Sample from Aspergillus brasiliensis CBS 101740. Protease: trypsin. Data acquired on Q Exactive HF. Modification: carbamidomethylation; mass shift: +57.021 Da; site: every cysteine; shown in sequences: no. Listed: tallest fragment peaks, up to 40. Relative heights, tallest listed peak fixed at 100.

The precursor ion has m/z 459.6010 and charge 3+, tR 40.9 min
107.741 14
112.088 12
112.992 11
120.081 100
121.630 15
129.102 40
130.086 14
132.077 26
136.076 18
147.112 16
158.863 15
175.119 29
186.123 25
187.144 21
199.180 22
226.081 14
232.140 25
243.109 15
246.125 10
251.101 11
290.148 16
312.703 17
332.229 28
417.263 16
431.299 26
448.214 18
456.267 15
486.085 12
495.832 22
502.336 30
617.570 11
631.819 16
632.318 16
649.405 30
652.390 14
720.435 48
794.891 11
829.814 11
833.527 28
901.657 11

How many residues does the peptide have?
A total of 13 residues.

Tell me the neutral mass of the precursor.
Computed: 1375.781 Da. Method: (m/z − 1.00728) × 3.

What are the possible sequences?
NQSTIIAFAVGKK - 0.99

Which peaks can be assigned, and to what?
147.112: y1
332.229: y3
431.299: y4
502.336: y5
649.405: y6
720.435: y7
833.527: y8
417.263: y8 2+
243.109: b2
129.102: y1-H2O
130.086: y1-NH3
226.081: b2-NH3
186.123: internal GK
290.148: internal AFA
120.081: immonium F

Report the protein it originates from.
aspartyl aminopeptidase (ASPBRDRAFT_116002, A0A1L9UVG8), residues 66 to 78.

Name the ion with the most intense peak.
The peak at m/z 120.081 comes from immonium F, that is, the immonium ion of phenylalanine.

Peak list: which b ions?
b2.

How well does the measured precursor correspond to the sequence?
Using the theoretical m/z of 459.6014, one obtains an error of -0.9 ppm.